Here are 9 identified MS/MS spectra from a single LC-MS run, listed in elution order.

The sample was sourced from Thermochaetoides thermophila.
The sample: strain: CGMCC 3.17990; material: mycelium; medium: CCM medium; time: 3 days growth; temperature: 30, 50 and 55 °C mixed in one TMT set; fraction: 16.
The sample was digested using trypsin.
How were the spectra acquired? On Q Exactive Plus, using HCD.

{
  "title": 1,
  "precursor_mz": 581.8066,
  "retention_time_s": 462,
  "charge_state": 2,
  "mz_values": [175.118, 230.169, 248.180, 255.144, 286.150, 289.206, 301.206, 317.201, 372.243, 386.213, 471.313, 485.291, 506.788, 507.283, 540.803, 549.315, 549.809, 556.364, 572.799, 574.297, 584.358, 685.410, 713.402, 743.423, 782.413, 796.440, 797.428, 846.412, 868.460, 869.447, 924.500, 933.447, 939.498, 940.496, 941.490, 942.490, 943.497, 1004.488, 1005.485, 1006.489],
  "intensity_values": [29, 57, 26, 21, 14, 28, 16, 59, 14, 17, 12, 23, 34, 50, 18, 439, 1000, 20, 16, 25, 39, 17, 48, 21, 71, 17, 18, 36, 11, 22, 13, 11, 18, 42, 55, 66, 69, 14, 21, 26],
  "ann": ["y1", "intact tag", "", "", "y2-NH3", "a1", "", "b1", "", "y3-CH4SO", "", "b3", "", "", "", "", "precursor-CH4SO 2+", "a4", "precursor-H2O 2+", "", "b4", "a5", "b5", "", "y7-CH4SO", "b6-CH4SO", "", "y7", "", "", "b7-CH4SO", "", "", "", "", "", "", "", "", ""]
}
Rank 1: [TMT6plex]-SPAVEM[Oxidation]QR (confidence 0.90)
Monoisotopic mass: 1161.6015 Da
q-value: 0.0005
Taxon: Chaetomium thermophilum

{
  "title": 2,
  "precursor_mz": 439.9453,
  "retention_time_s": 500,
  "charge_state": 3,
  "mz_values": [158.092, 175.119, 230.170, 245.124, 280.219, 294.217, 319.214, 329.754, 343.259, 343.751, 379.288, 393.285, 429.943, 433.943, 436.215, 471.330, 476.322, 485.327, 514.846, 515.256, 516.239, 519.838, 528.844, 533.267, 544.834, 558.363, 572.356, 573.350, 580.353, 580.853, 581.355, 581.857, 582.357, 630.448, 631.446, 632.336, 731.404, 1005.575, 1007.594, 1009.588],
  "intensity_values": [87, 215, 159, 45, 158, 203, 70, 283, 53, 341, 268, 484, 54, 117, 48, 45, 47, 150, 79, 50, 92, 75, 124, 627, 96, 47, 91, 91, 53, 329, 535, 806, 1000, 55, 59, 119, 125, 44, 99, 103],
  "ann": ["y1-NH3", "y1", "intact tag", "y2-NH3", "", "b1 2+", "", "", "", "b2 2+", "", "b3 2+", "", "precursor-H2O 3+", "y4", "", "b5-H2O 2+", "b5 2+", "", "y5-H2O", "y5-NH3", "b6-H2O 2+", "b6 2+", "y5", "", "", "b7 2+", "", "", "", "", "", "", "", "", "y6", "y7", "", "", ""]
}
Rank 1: [TMT6plex]-K[TMT6plex]VVPSSSR (confidence 0.99)
Monoisotopic mass: 1316.8182 Da
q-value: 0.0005
Taxon: Chaetomium thermophilum

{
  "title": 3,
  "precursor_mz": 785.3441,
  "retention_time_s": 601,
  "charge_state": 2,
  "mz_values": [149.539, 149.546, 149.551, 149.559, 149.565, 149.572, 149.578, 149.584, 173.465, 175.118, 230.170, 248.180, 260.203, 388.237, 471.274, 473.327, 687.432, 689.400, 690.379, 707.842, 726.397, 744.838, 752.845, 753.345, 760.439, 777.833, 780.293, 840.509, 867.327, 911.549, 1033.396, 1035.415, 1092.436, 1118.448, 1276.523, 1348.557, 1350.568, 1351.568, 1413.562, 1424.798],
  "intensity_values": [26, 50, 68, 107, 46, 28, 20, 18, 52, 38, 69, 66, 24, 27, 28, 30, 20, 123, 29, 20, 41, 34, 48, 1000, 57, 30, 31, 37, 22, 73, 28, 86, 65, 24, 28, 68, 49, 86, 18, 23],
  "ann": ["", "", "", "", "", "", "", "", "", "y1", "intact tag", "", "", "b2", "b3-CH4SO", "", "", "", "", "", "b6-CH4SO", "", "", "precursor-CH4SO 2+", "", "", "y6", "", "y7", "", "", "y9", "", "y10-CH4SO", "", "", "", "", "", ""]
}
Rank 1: [TMT6plex]-GTM[Oxidation]PASPC[Carbamidomethyl]GMC[Carbamidomethyl]R (confidence 0.90)
Monoisotopic mass: 1568.6771 Da
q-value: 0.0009
Taxon: Chaetomium thermophilum

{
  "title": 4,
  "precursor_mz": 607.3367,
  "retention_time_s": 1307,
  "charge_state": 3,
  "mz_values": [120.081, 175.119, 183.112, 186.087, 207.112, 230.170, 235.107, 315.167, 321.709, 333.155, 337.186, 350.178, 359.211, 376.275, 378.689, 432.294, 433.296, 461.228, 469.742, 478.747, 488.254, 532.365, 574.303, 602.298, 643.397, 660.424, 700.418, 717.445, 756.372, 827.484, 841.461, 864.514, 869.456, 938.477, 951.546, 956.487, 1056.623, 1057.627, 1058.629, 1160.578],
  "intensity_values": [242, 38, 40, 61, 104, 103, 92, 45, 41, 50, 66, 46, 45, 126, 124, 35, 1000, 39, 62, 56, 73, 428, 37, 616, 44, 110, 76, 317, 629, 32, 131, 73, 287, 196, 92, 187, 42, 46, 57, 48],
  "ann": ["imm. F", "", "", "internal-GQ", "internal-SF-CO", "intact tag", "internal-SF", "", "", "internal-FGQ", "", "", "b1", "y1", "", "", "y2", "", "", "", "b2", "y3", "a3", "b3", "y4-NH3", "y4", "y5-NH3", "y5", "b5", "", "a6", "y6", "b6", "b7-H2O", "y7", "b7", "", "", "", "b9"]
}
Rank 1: [TMT6plex]-EENPGISFGQVGK[TMT6plex] (confidence 0.99)
Monoisotopic mass: 1818.9882 Da
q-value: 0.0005
Taxon: Chaetomium thermophilum

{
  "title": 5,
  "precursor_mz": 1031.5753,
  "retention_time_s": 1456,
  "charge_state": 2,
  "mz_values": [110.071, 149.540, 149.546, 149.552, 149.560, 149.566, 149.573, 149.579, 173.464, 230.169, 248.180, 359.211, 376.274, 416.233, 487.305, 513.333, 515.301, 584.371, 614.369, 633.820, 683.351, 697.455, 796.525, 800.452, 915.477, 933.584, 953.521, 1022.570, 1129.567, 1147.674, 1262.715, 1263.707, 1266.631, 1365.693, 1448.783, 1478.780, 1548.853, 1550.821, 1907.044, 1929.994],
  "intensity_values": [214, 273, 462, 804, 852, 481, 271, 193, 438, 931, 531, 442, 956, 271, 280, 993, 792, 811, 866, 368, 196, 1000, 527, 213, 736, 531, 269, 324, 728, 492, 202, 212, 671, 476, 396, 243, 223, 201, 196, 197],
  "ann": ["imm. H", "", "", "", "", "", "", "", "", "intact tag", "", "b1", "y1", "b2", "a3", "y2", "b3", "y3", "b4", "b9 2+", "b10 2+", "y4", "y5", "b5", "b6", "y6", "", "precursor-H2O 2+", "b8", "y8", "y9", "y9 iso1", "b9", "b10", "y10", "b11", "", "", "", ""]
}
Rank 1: [TMT6plex]-EGVVWDDVHVLAHK[TMT6plex] (confidence 0.99)
Monoisotopic mass: 2061.1413 Da
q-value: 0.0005
Taxon: Chaetomium thermophilum

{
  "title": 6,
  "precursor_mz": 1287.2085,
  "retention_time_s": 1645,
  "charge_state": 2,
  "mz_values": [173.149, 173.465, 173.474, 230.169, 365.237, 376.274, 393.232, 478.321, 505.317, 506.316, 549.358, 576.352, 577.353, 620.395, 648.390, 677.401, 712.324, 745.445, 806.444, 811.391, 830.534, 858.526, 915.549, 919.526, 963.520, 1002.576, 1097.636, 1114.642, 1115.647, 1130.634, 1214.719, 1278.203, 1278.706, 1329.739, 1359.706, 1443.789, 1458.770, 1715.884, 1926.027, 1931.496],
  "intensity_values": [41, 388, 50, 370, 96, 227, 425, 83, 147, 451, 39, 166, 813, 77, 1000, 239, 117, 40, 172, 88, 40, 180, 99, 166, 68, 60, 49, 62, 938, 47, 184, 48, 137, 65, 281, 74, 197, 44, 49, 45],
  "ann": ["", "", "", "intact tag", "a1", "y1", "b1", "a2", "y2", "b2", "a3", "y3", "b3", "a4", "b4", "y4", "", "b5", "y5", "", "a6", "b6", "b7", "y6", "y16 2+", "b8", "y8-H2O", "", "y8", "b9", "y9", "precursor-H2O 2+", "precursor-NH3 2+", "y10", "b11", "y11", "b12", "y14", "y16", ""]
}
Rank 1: [TMT6plex]-YIAAPLGSQNDVPVIETAEK[TMT6plex] (confidence 0.99)
Monoisotopic mass: 2572.4154 Da
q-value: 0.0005
Taxon: Chaetomium thermophilum

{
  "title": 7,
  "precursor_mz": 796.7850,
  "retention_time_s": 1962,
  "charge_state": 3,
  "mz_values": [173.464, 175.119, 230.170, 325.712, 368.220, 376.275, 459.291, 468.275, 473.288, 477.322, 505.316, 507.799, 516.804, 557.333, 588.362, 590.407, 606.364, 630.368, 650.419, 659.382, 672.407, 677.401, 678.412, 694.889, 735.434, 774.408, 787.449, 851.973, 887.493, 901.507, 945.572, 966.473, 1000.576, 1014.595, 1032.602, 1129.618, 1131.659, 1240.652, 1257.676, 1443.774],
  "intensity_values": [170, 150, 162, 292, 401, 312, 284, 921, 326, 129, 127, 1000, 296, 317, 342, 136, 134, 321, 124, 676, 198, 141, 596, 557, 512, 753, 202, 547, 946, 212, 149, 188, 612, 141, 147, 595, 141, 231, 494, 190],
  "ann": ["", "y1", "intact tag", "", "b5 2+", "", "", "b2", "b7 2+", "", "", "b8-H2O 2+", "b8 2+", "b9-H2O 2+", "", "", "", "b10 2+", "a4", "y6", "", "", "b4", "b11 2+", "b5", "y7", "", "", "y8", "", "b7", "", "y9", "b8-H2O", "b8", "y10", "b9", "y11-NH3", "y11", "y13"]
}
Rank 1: [TMT6plex]-THPLGPLSVQEIIDSANLVR (confidence 0.99)
Monoisotopic mass: 2387.3375 Da
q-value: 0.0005
Taxon: Chaetomium thermophilum

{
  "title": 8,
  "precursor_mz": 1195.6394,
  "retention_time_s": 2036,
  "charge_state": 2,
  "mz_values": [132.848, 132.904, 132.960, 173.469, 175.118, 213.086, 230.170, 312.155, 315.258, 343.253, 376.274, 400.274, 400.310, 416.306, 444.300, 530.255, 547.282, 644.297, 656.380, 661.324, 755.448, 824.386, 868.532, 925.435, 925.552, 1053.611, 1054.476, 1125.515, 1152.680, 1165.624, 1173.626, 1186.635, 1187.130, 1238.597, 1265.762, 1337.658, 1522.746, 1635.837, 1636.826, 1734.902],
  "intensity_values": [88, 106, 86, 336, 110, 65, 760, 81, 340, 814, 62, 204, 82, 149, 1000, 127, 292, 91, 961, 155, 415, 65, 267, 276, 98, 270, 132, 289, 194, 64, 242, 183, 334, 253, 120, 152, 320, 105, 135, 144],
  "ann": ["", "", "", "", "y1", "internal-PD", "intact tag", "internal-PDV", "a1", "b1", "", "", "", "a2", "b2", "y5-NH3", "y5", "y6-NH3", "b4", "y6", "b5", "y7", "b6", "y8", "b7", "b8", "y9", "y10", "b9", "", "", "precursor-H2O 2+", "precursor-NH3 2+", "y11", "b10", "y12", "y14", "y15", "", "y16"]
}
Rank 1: [TMT6plex]-LTPDVLGQVIAETYNPTSSR (confidence 0.99)
Monoisotopic mass: 2389.2692 Da
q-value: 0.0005
Taxon: Chaetomium thermophilum

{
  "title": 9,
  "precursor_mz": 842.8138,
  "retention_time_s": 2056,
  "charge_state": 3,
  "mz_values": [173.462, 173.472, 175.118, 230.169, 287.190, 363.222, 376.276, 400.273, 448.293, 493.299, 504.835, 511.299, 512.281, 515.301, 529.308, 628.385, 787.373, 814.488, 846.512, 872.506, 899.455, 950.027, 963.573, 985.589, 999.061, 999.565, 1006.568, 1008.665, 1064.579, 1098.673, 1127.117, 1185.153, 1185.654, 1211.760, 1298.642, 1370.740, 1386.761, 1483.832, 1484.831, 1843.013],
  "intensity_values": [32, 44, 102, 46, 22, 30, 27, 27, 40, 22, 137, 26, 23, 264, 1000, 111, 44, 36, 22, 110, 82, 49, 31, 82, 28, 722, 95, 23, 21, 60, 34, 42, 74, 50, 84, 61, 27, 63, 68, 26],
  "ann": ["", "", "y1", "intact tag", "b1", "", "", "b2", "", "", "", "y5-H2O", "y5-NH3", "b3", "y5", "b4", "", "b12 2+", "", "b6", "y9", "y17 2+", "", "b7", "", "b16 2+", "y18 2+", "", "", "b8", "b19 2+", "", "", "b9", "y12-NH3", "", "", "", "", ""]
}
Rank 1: [TMT6plex]-GLDLPFLLLPYRPASDPSAVR (confidence 0.99)
Monoisotopic mass: 2525.4209 Da
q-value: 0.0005
Taxon: Chaetomium thermophilum